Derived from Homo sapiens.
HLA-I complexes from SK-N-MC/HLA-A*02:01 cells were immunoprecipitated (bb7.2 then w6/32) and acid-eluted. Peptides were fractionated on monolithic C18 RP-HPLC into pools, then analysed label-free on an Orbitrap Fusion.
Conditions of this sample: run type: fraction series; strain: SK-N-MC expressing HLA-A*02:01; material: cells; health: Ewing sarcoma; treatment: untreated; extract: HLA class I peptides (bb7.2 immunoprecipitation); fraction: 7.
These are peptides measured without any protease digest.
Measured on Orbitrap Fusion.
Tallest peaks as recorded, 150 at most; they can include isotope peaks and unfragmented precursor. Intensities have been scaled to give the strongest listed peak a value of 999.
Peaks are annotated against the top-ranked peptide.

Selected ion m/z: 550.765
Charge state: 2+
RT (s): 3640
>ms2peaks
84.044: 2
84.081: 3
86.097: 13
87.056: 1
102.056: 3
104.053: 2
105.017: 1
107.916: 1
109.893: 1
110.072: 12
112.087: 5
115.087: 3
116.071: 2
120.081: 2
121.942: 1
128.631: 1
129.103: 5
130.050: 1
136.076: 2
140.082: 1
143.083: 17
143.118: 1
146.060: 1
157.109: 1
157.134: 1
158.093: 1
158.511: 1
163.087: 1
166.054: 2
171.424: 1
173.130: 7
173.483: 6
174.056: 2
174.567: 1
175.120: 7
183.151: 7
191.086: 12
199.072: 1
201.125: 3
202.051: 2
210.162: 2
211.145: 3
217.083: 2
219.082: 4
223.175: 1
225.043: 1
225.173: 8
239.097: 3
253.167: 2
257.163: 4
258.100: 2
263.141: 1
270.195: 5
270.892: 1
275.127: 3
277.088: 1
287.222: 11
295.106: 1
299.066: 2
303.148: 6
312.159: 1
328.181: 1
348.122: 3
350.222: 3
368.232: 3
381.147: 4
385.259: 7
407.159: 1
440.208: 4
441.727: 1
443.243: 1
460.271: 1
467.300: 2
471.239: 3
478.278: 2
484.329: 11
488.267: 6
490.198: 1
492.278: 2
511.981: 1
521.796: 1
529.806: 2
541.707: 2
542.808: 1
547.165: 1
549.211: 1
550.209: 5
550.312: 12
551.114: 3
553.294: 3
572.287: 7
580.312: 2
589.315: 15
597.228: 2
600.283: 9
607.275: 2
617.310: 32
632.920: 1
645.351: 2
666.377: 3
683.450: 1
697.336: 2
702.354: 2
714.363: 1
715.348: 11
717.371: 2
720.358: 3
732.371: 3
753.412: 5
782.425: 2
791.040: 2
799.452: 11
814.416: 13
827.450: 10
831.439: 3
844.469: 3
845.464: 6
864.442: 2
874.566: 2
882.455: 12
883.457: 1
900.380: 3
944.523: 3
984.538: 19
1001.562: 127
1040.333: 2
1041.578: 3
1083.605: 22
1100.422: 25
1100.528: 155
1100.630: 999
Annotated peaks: [(86.097, "Imm-L/I"), (882.455, "y7"), (110.072, "Imm-H"), (191.086, "a2"), (303.148, "y2"), (753.412, "y6"), (440.208, "y3"), (219.082, "b2"), (553.294, "y4"), (102.056, "Imm-E"), (666.377, "y5"), (348.122, "b3"), (120.081, "Imm-F"), (864.442, "y7-H2O"), (104.053, "Imm-M"), (84.044, "Imm-E-H2O"), (441.727, "y7^2+"), (883.457, "y7 isotope")]
Call: SMESLIHHF (prob. 60%)
Precursor neutral mass: 1099.515 Da